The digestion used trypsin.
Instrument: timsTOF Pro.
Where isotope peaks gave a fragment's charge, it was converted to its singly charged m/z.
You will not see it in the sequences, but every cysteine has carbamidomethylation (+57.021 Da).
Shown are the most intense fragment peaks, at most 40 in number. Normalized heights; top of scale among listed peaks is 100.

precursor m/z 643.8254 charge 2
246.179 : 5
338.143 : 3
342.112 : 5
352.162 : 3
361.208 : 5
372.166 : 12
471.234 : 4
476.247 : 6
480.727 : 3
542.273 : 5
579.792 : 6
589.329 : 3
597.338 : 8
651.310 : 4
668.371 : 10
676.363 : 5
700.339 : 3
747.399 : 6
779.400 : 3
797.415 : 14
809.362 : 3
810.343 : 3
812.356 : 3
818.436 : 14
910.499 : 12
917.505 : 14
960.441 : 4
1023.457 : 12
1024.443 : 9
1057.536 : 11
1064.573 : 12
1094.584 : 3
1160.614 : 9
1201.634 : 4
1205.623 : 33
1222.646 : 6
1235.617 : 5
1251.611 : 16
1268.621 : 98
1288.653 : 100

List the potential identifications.
QTM[Oxidation]IEAHVDVK
How sure: almost certain
Runners-up: none

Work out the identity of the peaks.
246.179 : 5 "y2"
338.143 : 3 "internal-EAH"
342.112 : 5 "n/a"
352.162 : 3 "internal-HVD"
361.208 : 5 "y3"
372.166 : 12 "n/a"
471.234 : 4 "n/a"
476.247 : 6 "n/a"
480.727 : 3 "n/a"
542.273 : 5 "n/a"
579.792 : 6 "y10 2+"
589.329 : 3 "n/a"
597.338 : 8 "y5"
651.310 : 4 "n/a"
668.371 : 10 "y6"
676.363 : 5 "n/a"
700.339 : 3 "n/a"
747.399 : 6 "n/a"
779.400 : 3 "y7-H2O"
797.415 : 14 "y7"
809.362 : 3 "b7-H2O"
810.343 : 3 "b7-NH3"
812.356 : 3 "n/a"
818.436 : 14 "n/a"
910.499 : 12 "y8"
917.505 : 14 "n/a"
960.441 : 4 "n/a"
1023.457 : 12 "b9-H2O"
1024.443 : 9 "b9-NH3"
1057.536 : 11 "y9"
1064.573 : 12 "n/a"
1094.584 : 3 "y10-CH4SO"
1160.614 : 9 "n/a"
1201.634 : 4 "n/a"
1205.623 : 33 "n/a"
1222.646 : 6 "n/a"
1235.617 : 5 "n/a"
1251.611 : 16 "n/a"
1268.621 : 98 "n/a"
1288.653 : 100 "n/a"

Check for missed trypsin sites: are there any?
No, none.

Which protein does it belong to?
Small ribosomal subunit protein eS1 (Rps3a, P97351), residues 118 to 128; the same sequence is also encoded elsewhere (other genes: 1).

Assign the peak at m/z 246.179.
Peak at m/z 246.179, assigned y2: the last 2 residues (VK), charge 1+.